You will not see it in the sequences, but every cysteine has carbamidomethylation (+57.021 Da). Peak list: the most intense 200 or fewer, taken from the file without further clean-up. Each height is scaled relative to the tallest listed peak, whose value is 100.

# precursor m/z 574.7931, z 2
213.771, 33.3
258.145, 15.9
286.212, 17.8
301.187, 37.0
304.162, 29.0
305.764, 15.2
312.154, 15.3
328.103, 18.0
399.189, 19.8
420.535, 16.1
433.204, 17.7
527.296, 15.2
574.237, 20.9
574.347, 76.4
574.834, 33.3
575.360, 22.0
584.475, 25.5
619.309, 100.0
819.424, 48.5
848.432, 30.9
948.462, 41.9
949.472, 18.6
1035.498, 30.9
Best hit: LSEK(+72.02)SVEER
Certainty: 0.75
Identified fragments:
- 619.309: y5
- 819.424: y6
- 948.462: y7
- 1035.498: y8
- 304.162: y2
- 949.472: y7 isotope
- 433.204: y3
- 312.154: b3-H2O

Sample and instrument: The sample originates from Homo sapiens. Conditions of this sample: strain: HepG2; material: cells; health: hepatoblastoma; genotype: wild type; extract: lysine lactylation peptide enrichment (pan anti-Kla). The protease here was trypsin. Fragment spectra were generated by HCD and measured on Q Exactive HF.